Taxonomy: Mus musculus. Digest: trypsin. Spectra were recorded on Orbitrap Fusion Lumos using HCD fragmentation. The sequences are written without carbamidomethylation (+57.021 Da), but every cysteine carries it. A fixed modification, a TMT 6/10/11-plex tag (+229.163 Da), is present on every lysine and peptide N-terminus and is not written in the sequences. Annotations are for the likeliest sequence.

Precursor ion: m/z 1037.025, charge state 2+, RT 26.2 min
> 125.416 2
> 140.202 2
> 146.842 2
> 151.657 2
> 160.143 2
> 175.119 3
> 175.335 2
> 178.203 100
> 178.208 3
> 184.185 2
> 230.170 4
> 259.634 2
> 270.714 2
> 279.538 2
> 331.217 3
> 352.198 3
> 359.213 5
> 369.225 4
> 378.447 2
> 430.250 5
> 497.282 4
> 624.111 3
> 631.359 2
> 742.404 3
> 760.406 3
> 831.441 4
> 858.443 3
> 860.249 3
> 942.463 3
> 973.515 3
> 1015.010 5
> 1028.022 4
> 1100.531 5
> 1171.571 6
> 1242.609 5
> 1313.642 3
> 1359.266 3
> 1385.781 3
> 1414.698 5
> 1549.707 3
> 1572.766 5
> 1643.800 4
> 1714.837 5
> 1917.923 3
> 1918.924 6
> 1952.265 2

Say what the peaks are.
  175.119 y1
  369.225 y3
  497.282 y4
  942.463 y9
  1100.531 y11
  1171.571 y12
  1242.609 y13
  1313.642 y14
  1414.698 y15
  1572.766 y17
  1643.800 y18
  1714.837 y19
  359.213 b1
  430.250 b2
  760.406 b6
  831.441 b7
  973.515 b9
  352.198 y3-NH3
  331.217 a1
  1028.022 precursor-H2O++
  230.170 intact tag

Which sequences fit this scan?
EAAGTTAAAGTGGTTEQPPR
Confidence: 99%

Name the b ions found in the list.
b1, b2, b6, b7 and b9.